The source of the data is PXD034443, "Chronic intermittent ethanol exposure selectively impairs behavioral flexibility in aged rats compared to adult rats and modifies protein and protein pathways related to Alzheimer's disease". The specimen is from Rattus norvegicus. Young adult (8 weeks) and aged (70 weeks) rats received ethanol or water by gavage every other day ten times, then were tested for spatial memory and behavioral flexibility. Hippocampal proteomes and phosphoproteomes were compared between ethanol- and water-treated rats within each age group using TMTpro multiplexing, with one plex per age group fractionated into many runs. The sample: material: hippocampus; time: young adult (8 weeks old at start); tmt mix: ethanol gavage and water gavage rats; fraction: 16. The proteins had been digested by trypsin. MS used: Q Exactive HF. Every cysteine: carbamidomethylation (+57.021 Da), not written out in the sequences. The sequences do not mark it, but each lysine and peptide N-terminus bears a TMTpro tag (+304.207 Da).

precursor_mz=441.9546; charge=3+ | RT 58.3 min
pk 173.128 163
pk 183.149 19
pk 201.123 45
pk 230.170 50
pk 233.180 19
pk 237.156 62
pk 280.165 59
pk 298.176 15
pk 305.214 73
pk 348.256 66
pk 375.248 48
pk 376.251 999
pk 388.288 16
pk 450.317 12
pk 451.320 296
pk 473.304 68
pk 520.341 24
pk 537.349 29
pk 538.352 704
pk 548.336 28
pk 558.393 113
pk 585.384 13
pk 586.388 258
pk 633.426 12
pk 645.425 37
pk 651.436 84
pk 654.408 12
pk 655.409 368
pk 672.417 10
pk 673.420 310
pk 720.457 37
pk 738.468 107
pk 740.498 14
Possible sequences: {"APISLSK": "75%", "APLSISK": "25%"}
Leucine and isoleucine cannot be told apart here.
Peak identities (top candidate): 173.128 -> internal IS-CO; 201.123 -> internal IS; 280.165 -> internal PIS-H2O; 298.176 -> internal PIS; 305.214 -> whole tag; 348.256 -> a1+; 376.251 -> b1+; 451.320 -> y1+; 473.304 -> b2+; 520.341 -> y2-H2O+; 538.352 -> y2+; 558.393 -> a3+; 586.388 -> b3+; 633.426 -> y3-H2O+; 645.425 -> a4+; 651.436 -> y3+; 655.409 -> b4-H2O+; 673.420 -> b4+; 720.457 -> y4-H2O+; 738.468 -> y4+